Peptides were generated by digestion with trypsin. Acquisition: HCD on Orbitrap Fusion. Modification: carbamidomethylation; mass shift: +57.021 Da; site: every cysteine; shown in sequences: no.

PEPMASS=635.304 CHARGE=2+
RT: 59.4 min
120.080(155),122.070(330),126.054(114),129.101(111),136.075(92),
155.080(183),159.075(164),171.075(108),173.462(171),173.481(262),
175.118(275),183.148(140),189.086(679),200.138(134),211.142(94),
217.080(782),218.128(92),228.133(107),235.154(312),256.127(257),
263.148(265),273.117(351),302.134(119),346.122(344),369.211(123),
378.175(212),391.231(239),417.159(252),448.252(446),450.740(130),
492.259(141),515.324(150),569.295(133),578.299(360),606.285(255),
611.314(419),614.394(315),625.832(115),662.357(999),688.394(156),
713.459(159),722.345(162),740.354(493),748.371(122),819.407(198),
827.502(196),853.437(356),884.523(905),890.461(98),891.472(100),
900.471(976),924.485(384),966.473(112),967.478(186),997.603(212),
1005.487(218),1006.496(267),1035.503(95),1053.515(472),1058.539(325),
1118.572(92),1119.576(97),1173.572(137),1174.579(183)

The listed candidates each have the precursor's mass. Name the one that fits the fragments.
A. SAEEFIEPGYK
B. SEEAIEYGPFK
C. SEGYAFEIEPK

The peptide is SEEAIEYGPFK (B).

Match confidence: 99%
Assigned peaks: {"y3+": 391.231, "y4+": 448.252, "y5+": 611.314, "y6+": 740.354, "y7+": 853.437, "y8+": 924.485, "y9+": 1053.515, "b2+": 217.080, "b3+": 346.122, "b4+": 417.159, "y1-H2O+": 129.101, "y6-H2O+": 722.345, "y9-H2O+": 1035.503, "a2+": 189.086, "Imm-F": 120.080, "Imm-Y": 136.075}
Probably mixed in: TGNLGNVVQIVR (2+), giving b2+ 159.075, y1+ 175.118, b3+ 273.117, y4+ 515.324, y5+ 614.394, y6+ 713.459, y7+ 827.502, y8+ 884.523, y9+ 997.603